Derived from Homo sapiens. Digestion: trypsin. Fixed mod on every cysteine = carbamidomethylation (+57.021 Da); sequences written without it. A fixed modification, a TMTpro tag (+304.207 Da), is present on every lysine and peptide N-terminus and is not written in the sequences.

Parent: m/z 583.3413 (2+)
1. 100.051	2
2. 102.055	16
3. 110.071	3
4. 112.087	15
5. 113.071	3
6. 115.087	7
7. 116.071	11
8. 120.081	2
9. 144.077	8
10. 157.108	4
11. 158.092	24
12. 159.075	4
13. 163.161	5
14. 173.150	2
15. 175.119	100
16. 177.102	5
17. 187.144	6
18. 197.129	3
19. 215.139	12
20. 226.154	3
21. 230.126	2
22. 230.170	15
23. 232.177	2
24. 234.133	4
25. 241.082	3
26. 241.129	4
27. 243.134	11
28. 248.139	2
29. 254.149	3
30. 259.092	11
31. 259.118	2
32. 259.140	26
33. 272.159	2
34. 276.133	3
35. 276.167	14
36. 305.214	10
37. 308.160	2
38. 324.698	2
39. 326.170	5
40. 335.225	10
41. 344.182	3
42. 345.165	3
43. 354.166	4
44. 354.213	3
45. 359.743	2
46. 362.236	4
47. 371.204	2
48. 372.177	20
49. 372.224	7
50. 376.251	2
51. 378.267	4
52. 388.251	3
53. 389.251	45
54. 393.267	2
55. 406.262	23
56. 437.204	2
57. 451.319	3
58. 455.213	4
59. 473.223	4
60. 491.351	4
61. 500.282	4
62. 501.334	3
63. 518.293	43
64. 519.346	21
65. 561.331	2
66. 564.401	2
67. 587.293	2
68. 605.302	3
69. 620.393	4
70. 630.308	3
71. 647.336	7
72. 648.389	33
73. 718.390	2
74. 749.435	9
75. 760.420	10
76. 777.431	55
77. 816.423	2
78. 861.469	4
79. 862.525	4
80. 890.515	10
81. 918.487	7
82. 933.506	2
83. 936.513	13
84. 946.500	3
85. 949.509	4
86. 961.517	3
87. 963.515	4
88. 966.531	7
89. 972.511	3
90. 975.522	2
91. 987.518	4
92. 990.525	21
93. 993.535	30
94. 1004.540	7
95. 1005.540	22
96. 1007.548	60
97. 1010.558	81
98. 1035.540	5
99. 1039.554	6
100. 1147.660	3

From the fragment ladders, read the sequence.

Converting the precursor at m/z 583.3413 (2+) to neutral mass gives 1164.668 Da.

y ions read from the C-terminal end; the starting point is water plus a proton (19.018):
y1 175.119: +156.101 = R
y2 276.167: +101.048 = T
y3 389.251: +113.084 = L/I
y4 518.293: +129.042 = E
y5 647.336: +129.043 = E
y6 760.420: +113.084 = L/I
Subtracting the last y ion from MH+: 405.26 = T with the terminal +304.21

b-ion ladder, read starting at the N-terminus, from a single proton (1.007):
b1 406.262: +405.255 = T with the terminal +304.21
b2 519.346: +113.084 = L/I
b3 648.389: +129.043 = E
b4 777.431: +129.042 = E
b5 890.515: +113.084 = L/I
From the final b ion to the full peptide (MH+, water subtracted): 257.15 = a gap that may be R + T (this step gives no order)

The matching sequence is TIEELTR, which has a calculated mass of 1164.667 Da. Note that the steps do not separate L from I.

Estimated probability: 99%
Matched peaks: imm. E 102.055 | imm. R-17 112.087 | y1-18 157.108 | y1-17 158.092 | y1 175.119 | int(LT-28) 187.144 | int(LT-18) 197.129 | int(LT) 215.139 | int(EE-18) 241.082 | int(IE) 243.134 | int(EE) 259.092 | y2-17 259.140 | y2 276.167 | whole tag 305.214 | int(ELT-18) 326.170 | int(ELT) 344.182 | int(IEE-18) 354.166 | int(IEE) 372.177 | y3-17 372.224 | a1 378.267 | y3 389.251 | b1 406.262 | int(EELT) 473.223 | a2 491.351 | y4-18 500.282 | b2-18 501.334 | y4 518.293 | b2 519.346 | a3 620.393 | y5-17 630.308 | y5 647.336 | b3 648.389 | a4 749.435 | y6 760.420 | b4 777.431 | a5 862.525 | b5 890.515